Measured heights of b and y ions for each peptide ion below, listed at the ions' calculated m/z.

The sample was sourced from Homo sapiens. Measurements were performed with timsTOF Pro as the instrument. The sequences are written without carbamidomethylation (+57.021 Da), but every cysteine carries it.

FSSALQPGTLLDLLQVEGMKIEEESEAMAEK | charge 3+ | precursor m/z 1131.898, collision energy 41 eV
(393.177 100) [b4]
(506.261 93) [b5]
(634.320 94) [b6]
(731.372 51) [b7]
(791.360 66) [y14^2]
(889.441 51) [b9]
(1152.473 57) [y10]
(1196.585 89) [y21^2]
(1380.688 66) [y25^2]
(1444.717 48) [y26^2]

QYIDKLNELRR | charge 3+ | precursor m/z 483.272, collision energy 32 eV
(400.741 41) [y6^2]
(405.213 26) [b3]
(464.788 45) [y7^2]
(522.301 100) [y8^2]
(578.844 27) [y9^2]
(800.474 30) [y6]

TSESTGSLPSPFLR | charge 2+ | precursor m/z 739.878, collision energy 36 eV
(405.162 87) [b4]
(506.209 6) [b5]
(532.324 30) [y4]
(619.356 17) [y5]
(650.263 76) [b7]
(716.409 99) [y6]
(763.347 22) [b8]
(829.493 49) [y7]
(916.525 41) [y8]
(973.547 100) [y9]
(1074.594 19) [y10]
(1161.626 9) [y11]
(1290.669 37) [y12]

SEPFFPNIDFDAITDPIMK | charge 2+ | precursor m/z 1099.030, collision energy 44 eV
(461.203 100) [b4]
(488.290 80) [y4]
(603.317 97) [y5]
(608.271 75) [b5]
(704.365 64) [y6]
(817.449 95) [y7]
(888.486 99) [y8]
(932.451 88) [b8]
(1047.478 96) [b9]
(1378.692 11) [y12]
(1589.788 11) [y14]

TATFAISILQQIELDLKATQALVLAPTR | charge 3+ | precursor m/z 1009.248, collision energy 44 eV
(274.140 43) [b3]
(373.219 24) [y3]
(421.208 36) [b4]
(492.245 48) [b5]
(557.341 32) [y5]
(605.329 76) [b6]
(656.409 45) [y6]
(692.361 46) [b7]
(840.530 44) [y8]
(870.007 74) [y16^2]
(918.529 43) [b9]
(926.549 21) [y17^2]
(1046.588 100) [b10]
(1054.607 38) [y19^2]
(1069.636 30) [y10]
(1111.149 37) [y20^2]
(1167.691 53) [y21^2]
(1211.207 66) [y22^2]
(1267.749 18) [y23^2]
(1268.769 26) [y12]
(1427.326 43) [y26^2]

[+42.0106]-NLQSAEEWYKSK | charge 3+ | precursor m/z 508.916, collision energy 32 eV
(234.145 76) [y2]
(270.145 100) [b2]
(356.195 37) [y5^2]
(362.240 59) [y3]
(520.756 43) [y8^2]
(525.303 57) [y4]
(711.382 39) [y5]
(840.425 45) [y6]
(969.468 30) [y7]
(1040.505 31) [y8]

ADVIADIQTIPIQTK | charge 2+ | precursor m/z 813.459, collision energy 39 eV
(286.140 100) [b3]
(399.224 38) [b4]
(470.261 61) [b5]
(585.288 38) [b6]
(586.356 56) [y5]
(699.440 44) [y6]
(800.488 59) [y7]
(928.546 6) [y8]
(1227.694 27) [y11]

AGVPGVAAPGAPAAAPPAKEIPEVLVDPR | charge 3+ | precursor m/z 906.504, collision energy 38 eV
(272.172 64) [y2]
(481.277 58) [b6]
(552.314 100) [b7]
(623.351 49) [b8]
(780.443 98) [y14^2]
(848.462 78) [b11]
(1048.081 52) [y21^2]
(1087.589 8) [b14]
(1119.118 92) [y23^2]

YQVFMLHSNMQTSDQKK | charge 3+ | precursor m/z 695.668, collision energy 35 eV
(275.208 100) [y2]
(292.129 55) [b2]
(403.266 44) [y3]
(652.307 81) [y11^2]
(774.369 74) [y13^2]
(834.432 54) [y7]
(847.903 98) [y14^2]
(897.437 56) [y15^2]
(965.472 21) [y8]
(1166.547 50) [y10]

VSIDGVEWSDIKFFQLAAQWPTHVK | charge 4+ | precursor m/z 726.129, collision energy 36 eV
(291.174 73) [y5^2]
(484.288 90) [y4]
(581.341 98) [y5]
(639.851 8) [y11^2]
(767.420 83) [y6]
(876.436 18) [b15^2]
(895.478 69) [y7]
(907.509 87) [y15^2]
(966.516 54) [y8]
(1008.539 70) [y17^2]
(1037.553 47) [y9]
(1088.490 54) [b10]
(1101.578 69) [y18^2]
(1150.637 67) [y10]
(1166.100 100) [y19^2]
(1301.658 47) [y22^2]

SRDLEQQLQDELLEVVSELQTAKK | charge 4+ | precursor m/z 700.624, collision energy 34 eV
(301.151 50) [b5^2]
(346.245 22) [y3]
(359.167 30) [b3]
(365.180 75) [b6^2]
(447.293 35) [y4]
(452.759 55) [y8^2]
(472.251 41) [b4]
(485.751 29) [b8^2]
(502.293 35) [y9^2]
(551.827 33) [y10^2]
(575.351 35) [y5]
(601.294 100) [b5]
(672.890 26) [y12^2]
(688.435 22) [y6]
(728.357 26) [b12^2]
(729.353 78) [b6]
(729.432 24) [y13^2]
(793.954 38) [y14^2]
(817.478 24) [y7]
(851.467 30) [y15^2]
(857.411 24) [b7]
(904.510 78) [y8]
(915.496 16) [y16^2]
(970.495 25) [b8]
(972.038 29) [y17^2]
(1003.578 7) [y9]
(1102.647 22) [y10]
(1231.689 15) [y11]
(1344.773 24) [y12]

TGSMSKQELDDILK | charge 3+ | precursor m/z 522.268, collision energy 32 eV
(260.197 100) [y2]
(488.308 61) [y4]
(551.311 91) [y9^2]
(592.276 22) [b6]
(603.335 81) [y5]
(716.419 56) [y6]
(720.334 53) [b7]
(732.374 98) [y13^2]
(845.461 47) [y7]
(849.377 46) [b8]
(973.520 52) [y8]
(1101.615 47) [y9]

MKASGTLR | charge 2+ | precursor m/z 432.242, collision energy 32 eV
(288.203 48) [y2]
(389.251 25) [y3]
(446.272 35) [y4]
(533.304 76) [y5]
(604.341 100) [y6]
(732.436 46) [y7]